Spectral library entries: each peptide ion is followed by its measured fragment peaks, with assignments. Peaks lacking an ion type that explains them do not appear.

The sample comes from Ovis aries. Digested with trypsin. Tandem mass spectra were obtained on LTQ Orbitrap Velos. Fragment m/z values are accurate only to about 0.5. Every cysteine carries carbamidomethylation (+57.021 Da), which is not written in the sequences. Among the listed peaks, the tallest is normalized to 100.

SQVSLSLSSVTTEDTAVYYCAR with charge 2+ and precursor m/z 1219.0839
x=569.3 | h=34 | ann=y4
x=732.4 | h=74 | ann=y5
x=733.4 | h=21 | ann=y5+i
x=831.6 | h=34 | ann=y6
x=902.5 | h=50 | ann=y7
x=970.6 | h=36 | ann=b10-H2O
x=1003.6 | h=19 | ann=y8
x=1118.7 | h=53 | ann=y9
x=1175.9 | h=35 | ann=y21^2
x=1348.7 | h=39 | ann=y11
x=1432.7 | h=27 | ann=y12-NH3
x=1449.8 | h=100 | ann=y12
x=1450.8 | h=92 | ann=y12+i
x=1636.0 | h=19 | ann=y14
x=1869.1 | h=25 | ann=b18
x=1870.1 | h=28 | ann=b18+i
Probability correct: 99%